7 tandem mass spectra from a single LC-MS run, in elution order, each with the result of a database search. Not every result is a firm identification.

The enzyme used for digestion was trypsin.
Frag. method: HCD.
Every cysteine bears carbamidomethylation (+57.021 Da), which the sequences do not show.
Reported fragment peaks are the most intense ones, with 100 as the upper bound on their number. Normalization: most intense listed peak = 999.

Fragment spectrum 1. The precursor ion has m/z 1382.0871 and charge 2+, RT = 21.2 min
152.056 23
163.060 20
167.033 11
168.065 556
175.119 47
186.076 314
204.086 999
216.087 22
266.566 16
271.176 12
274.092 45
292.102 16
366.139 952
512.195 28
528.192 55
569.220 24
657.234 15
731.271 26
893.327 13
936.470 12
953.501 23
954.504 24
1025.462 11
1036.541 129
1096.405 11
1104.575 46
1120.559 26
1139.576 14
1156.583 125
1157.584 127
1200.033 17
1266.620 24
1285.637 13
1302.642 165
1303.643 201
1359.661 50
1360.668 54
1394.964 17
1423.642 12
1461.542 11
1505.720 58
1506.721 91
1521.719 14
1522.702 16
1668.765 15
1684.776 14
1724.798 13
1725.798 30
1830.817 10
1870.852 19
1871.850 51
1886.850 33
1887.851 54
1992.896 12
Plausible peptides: no peptide assigned

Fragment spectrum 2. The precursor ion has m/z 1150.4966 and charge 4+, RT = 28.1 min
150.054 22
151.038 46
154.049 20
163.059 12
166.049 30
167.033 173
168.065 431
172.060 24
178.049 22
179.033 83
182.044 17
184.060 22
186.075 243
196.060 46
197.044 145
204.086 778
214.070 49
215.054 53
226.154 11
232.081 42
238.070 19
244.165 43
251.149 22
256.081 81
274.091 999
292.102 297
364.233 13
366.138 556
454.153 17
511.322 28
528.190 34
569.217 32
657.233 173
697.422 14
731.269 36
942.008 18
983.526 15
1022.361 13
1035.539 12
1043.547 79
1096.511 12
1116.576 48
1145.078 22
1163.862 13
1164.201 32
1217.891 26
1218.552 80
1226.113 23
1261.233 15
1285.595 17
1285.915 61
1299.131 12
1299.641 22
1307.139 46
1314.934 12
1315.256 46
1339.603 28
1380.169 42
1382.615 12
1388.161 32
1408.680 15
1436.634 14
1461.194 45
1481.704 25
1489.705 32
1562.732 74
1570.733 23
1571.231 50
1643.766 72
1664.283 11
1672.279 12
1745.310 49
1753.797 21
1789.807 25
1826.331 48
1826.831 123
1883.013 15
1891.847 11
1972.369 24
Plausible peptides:
  LHINHNN(HexNAc5Hex6Fuc1NeuAc2)LTESVGPLPK (high)
Elemental formula: C187H304N32O100
Precursor mass error: -2.5 ppm
Ions assigned: 168.065 -> oxonium HexNAc-2H2O, 186.075 -> oxonium HexNAc-H2O, 204.086 -> oxonium HexNAc, 226.154 -> y2-18, 244.165 -> y2, 251.149 -> b2, 274.091 -> oxonium NeuAc-H2O, 292.102 -> oxonium NeuAc, 364.233 -> b3, 366.138 -> oxonium HexHexNAc, 511.322 -> y5, 528.190 -> oxonium Hex2HexNAc, 657.233 -> oxonium HexHexNAcNeuAc, 697.422 -> y7, 942.008 -> Y0^2, 1043.547 -> Y1^2, 1116.576 -> Y1+Fuc^2, 1145.078 -> Y2^2, 1226.113 -> Y3^2, 1307.139 -> Y4^2, 1388.161 -> Y5^2, 1883.013 -> Y0

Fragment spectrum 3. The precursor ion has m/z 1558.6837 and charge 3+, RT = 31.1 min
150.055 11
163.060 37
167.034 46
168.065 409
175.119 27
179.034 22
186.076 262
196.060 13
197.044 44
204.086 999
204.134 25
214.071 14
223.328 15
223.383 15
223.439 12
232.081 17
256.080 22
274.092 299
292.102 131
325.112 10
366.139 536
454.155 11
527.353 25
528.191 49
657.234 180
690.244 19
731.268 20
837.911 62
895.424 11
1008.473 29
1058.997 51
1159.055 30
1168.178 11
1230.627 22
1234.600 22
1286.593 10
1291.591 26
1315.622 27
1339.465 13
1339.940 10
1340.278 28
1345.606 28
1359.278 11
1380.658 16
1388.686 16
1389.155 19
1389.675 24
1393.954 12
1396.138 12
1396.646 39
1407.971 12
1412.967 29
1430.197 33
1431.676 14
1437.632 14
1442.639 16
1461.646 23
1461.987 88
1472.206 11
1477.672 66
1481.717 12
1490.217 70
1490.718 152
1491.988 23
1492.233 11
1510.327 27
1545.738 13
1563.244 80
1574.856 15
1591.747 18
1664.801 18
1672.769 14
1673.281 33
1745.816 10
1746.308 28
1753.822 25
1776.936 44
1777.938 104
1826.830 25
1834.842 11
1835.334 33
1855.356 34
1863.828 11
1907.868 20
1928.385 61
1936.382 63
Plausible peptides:
  FVNVTVTPEDQCRPNNVCTGVLTR plus an N-glycan of composition HexNAc4Hex4Fuc1NeuAc1 (+1897.682 Da), site not determined (high)
Ions assigned: 168.065 -> oxonium HexNAc-2H2O, 175.119 -> y1, 186.076 -> oxonium HexNAc-H2O, 204.086 -> oxonium HexNAc, 274.092 -> oxonium NeuAc-H2O, 292.102 -> oxonium NeuAc, 366.139 -> oxonium HexHexNAc, 528.191 -> oxonium Hex2HexNAc, 657.234 -> oxonium HexHexNAcNeuAc, 837.911 -> y14^2, 895.424 -> y15^2, 1008.473 -> y17^2, 1058.997 -> y18^2, 1159.055 -> y20^2, 1230.627 -> y11, 1388.686 -> Y0^2, 1490.217 -> Y1^2, 1490.718 -> Y1^2 13C, 1563.244 -> Y1+Fuc^2, 1591.747 -> Y2^2, 1664.801 -> Y2+Fuc^2, 1753.822 -> Y4^2, 1834.842 -> Y5^2, 1835.334 -> Y5^2 13C

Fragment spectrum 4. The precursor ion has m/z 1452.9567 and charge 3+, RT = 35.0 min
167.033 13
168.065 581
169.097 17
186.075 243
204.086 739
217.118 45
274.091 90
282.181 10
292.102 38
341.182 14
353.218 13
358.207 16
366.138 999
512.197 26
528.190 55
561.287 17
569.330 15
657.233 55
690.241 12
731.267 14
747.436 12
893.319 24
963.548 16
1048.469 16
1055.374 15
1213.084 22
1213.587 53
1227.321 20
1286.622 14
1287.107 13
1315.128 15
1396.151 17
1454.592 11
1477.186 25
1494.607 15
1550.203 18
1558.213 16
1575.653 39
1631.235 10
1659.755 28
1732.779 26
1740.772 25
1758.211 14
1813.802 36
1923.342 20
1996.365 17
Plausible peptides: none found

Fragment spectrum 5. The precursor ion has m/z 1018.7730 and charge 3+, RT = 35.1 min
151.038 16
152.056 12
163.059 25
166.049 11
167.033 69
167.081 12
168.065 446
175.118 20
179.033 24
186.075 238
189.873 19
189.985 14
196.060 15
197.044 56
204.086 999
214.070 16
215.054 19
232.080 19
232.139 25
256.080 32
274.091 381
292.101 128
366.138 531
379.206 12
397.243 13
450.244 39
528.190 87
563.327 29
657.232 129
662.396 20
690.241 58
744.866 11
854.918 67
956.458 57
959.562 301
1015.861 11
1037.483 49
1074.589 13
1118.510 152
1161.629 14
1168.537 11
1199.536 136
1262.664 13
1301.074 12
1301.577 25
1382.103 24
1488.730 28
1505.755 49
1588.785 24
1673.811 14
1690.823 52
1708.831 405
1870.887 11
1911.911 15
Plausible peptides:
  EN(HexNAc3Hex4NeuAc1)TSDPSLVIAFGR (high)
Elemental formula: C124H200N22O66
Precursor mass error: +0.1 ppm
Ions assigned: 168.065 -> oxonium HexNAc-2H2O, 175.118 -> y1, 186.075 -> oxonium HexNAc-H2O, 204.086 -> oxonium HexNAc, 232.139 -> y2, 274.091 -> oxonium NeuAc-H2O, 292.101 -> oxonium NeuAc, 366.138 -> oxonium HexHexNAc, 379.206 -> y3, 397.243 -> PSLV internal, 450.244 -> y4, 528.190 -> oxonium Hex2HexNAc, 563.327 -> y5, 657.232 -> oxonium HexHexNAcNeuAc, 662.396 -> y6, 854.918 -> Y1^2, 956.458 -> Y2^2, 959.562 -> y9, 1037.483 -> Y3^2, 1074.589 -> y10, 1118.510 -> Y4^2, 1161.629 -> y11, 1199.536 -> Y5^2, 1262.664 -> y12, 1505.755 -> Y0, 1708.831 -> Y1, 1911.911 -> Y2

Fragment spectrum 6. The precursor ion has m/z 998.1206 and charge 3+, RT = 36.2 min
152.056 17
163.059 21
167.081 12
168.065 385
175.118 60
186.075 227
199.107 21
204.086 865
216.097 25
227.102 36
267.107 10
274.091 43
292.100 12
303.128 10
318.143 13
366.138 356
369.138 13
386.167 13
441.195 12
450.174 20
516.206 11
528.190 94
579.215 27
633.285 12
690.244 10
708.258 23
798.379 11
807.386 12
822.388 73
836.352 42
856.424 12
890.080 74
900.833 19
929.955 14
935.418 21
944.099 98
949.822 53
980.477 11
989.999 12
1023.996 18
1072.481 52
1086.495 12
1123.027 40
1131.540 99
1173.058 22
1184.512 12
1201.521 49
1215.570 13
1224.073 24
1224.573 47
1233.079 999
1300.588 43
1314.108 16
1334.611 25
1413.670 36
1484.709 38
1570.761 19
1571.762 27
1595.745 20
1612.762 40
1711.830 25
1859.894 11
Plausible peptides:
  TNSTFVQALVEHVKEECDR plus an N-glycan near 730 Da; its composition is open (high)
Ions assigned: 168.065 -> oxonium HexNAc-2H2O, 175.118 -> y1, 186.075 -> oxonium HexNAc-H2O, 204.086 -> oxonium HexNAc, 216.097 -> b2, 267.107 -> EH internal, 303.128 -> b3, 366.138 -> oxonium HexHexNAc, 386.167 -> b4-18, 450.174 -> y3, 528.190 -> oxonium Hex2HexNAc, 579.215 -> y4, 633.285 -> b6-17, 690.244 -> y5-18, 708.258 -> y5, 798.379 -> y13-17^2, 822.388 -> Y1^3, 836.352 -> y6, 856.424 -> y14^2, 890.080 -> Y2^3, 929.955 -> y15^2, 935.418 -> y7, 944.099 -> Y3^3, 980.477 -> y16^2, 1023.996 -> y17^2, 1072.481 -> y8, 1131.540 -> Y0^2, 1201.521 -> y9, 1233.079 -> Y1^2, 1300.588 -> y10, 1334.611 -> Y2^2, 1413.670 -> y11, 1484.709 -> y12, 1595.745 -> y13-17, 1612.762 -> y13, 1711.830 -> y14

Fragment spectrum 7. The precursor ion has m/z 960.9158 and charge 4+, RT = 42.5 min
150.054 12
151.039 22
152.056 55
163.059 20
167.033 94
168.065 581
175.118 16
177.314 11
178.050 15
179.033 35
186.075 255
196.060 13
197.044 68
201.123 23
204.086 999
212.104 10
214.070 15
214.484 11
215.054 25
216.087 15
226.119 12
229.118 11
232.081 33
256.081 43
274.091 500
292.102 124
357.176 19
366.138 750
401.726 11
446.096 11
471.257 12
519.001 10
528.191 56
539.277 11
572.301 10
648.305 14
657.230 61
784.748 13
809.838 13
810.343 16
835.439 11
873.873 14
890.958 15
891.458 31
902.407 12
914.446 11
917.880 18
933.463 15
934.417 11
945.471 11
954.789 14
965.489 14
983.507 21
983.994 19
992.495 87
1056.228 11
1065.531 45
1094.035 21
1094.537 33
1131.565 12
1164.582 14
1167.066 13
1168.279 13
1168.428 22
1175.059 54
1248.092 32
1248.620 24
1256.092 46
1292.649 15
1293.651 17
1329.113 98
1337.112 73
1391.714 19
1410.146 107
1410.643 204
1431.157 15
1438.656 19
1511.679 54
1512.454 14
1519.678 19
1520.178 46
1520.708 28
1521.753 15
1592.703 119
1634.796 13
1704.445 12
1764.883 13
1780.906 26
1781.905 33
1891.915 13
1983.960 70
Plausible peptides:
  DLQSLEDILHQVEN(HexNAc4Hex5Fuc1NeuAc1)K (high)
Elemental formula: C155H254N26O85
Precursor mass error: -0.3 ppm
Ions assigned: 168.065 -> oxonium HexNAc-2H2O, 186.075 -> oxonium HexNAc-H2O, 201.123 -> a2, 204.086 -> oxonium HexNAc, 229.118 -> b2, 274.091 -> oxonium NeuAc-H2O, 292.102 -> oxonium NeuAc, 357.176 -> b3, 366.138 -> oxonium HexHexNAc, 471.257 -> y4-18, 528.191 -> oxonium Hex2HexNAc, 539.277 -> b5-18, 657.230 -> oxonium HexHexNAcNeuAc, 890.958 -> Y0^2, 891.458 -> Y0^2 13C, 914.446 -> b8, 992.495 -> Y1^2, 1065.531 -> Y1+Fuc^2, 1094.035 -> Y2^2, 1094.537 -> Y2^2 13C, 1164.582 -> b10, 1167.066 -> Y2+Fuc^2, 1175.059 -> Y3^2, 1256.092 -> Y4^2, 1292.649 -> b11, 1293.651 -> b11 13C, 1337.112 -> Y5^2, 1391.714 -> b12, 1634.796 -> b14, 1780.906 -> Y0, 1781.905 -> Y0 13C